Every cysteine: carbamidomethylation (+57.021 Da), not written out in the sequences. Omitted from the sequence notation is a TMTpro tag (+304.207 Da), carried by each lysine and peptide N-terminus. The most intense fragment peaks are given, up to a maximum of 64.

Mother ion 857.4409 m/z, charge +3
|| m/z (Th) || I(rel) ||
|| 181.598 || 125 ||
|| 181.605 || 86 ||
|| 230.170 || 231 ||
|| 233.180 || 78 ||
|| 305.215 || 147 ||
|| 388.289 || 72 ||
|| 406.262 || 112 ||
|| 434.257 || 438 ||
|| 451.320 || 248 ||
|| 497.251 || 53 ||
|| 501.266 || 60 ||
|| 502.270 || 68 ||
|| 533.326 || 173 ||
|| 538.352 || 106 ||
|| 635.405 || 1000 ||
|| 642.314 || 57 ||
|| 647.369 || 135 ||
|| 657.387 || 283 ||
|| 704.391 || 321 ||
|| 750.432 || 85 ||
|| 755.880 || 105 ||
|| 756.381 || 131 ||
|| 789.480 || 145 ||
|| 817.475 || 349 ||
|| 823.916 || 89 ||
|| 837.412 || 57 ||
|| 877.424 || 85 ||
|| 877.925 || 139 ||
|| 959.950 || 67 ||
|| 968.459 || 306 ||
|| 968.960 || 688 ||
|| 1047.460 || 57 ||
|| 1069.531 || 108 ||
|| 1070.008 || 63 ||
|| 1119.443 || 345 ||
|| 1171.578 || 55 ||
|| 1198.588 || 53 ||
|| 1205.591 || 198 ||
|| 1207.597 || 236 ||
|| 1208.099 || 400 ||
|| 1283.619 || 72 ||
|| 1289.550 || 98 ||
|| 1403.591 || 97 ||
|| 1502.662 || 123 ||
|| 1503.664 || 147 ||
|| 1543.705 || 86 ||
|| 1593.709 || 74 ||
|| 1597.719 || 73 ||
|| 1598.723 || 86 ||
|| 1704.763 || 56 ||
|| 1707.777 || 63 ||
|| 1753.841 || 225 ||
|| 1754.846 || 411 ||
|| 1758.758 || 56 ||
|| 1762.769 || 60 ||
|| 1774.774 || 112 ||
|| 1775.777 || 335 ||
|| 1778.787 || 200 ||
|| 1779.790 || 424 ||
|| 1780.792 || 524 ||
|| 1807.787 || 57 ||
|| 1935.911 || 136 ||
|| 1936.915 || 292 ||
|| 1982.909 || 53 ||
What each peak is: no assignments
Proposed peptides: not identified

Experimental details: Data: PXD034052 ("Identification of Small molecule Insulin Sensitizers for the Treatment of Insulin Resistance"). Sample from Mus musculus. Conditions of this sample: multiplex: pooled TMTpro-16plex channels of mixed experimental conditions. Protein digestion was performed with trypsin. The instrument was Orbitrap Eclipse, and the fragmentation method was HCD.